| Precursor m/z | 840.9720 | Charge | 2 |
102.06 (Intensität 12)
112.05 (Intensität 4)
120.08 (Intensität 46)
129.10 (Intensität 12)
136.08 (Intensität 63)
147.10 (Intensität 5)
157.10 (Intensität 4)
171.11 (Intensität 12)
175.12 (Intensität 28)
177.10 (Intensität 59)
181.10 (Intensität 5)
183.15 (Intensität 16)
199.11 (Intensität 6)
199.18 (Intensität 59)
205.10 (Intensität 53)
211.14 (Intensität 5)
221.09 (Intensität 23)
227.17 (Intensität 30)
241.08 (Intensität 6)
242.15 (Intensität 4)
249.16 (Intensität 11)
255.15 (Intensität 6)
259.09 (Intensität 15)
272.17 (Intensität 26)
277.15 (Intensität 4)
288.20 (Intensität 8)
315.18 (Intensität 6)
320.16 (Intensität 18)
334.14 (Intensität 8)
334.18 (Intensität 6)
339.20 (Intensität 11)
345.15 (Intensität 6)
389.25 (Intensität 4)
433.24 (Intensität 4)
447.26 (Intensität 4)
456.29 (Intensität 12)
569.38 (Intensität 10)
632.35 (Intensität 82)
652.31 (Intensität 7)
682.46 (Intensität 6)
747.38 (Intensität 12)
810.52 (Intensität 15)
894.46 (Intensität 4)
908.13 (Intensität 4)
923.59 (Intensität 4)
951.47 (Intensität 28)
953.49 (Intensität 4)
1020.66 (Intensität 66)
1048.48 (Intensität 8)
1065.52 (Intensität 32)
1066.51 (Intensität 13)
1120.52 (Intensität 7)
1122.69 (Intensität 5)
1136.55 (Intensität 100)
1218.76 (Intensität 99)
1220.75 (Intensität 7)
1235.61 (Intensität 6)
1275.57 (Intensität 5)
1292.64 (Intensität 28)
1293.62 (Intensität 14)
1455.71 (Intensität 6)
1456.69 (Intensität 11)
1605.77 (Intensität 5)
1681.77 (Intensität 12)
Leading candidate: GFEEPTPIQILAIPR, 0.99
Molecular formula: C78H125N19O22
Monoisotopic mass: 1679.9247 Da
Error: +2.8 ppm
Share of listed intensity explained: 38%
Backbone bonds with an ion: 11 of 14
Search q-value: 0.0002
Protein match: DEAD/DEAH box helicase (TPE_2131, S5ZW85)
Stretches of unproven order: G1-F2, P5-T6, A12-I13
Annotated peaks:
102.06 (Intensität 12) [Imm-E]
112.05 (Intensität 4) [none]
120.08 (Intensität 46) [Imm-F]
129.10 (Intensität 12) [none]
136.08 (Intensität 63) [none]
147.10 (Intensität 5) [none]
157.10 (Intensität 4) [none]
171.11 (Intensität 12) [none]
175.12 (Intensität 28) [y1]
177.10 (Intensität 59) [a2]
181.10 (Intensität 5) [none]
183.15 (Intensität 16) [none]
199.11 (Intensität 6) [none]
199.18 (Intensität 59) [none]
205.10 (Intensität 53) [b2]
211.14 (Intensität 5) [none]
221.09 (Intensität 23) [none]
227.17 (Intensität 30) [none]
241.08 (Intensität 6) [none]
242.15 (Intensität 4) [none]
249.16 (Intensität 11) [none]
255.15 (Intensität 6) [y2-NH3]
259.09 (Intensität 15) [none]
272.17 (Intensität 26) [y2]
277.15 (Intensität 4) [none]
288.20 (Intensität 8) [none]
315.18 (Intensität 6) [none]
320.16 (Intensität 18) [none]
334.14 (Intensität 8) [b3]
334.18 (Intensität 6) [none]
339.20 (Intensität 11) [PIQ internal]
345.15 (Intensität 6) [none]
389.25 (Intensität 4) [none]
433.24 (Intensität 4) [none]
447.26 (Intensität 4) [none]
456.29 (Intensität 12) [y4]
569.38 (Intensität 10) [y5]
632.35 (Intensität 82) [none]
652.31 (Intensität 7) [none]
682.46 (Intensität 6) [y6]
747.38 (Intensität 12) [none]
810.52 (Intensität 15) [y7]
894.46 (Intensität 4) [none]
908.13 (Intensität 4) [none]
923.59 (Intensität 4) [y8]
951.47 (Intensität 28) [none]
953.49 (Intensität 4) [none]
1020.66 (Intensität 66) [y9]
1048.48 (Intensität 8) [none]
1065.52 (Intensität 32) [none]
1066.51 (Intensität 13) [none]
1120.52 (Intensität 7) [none]
1122.69 (Intensität 5) [none]
1136.55 (Intensität 100) [none]
1218.76 (Intensität 99) [y11]
1220.75 (Intensität 7) [none]
1235.61 (Intensität 6) [none]
1275.57 (Intensität 5) [none]
1292.64 (Intensität 28) [none]
1293.62 (Intensität 14) [none]
1455.71 (Intensität 6) [none]
1456.69 (Intensität 11) [none]
1605.77 (Intensität 5) [none]
1681.77 (Intensität 12) [none]

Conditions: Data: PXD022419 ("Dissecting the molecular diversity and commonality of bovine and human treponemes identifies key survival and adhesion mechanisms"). Comparative genomics of bovine digital dermatitis treponemes, human treponemes and a bovine gastrointestinal treponeme, supported by shotgun proteomics of the sequenced strains grown in routine culture. Proteomes were used to confirm expression of genes unique to bovine strains, such as the phosphate utilisation cluster and the mannuronic acid sugar pathway. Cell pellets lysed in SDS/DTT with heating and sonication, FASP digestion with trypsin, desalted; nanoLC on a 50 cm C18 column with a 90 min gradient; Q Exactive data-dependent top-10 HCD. Sample details: organism: Treponema pedis; material: cell pellet. Digestion: trypsin. Source instrument: Q Exactive.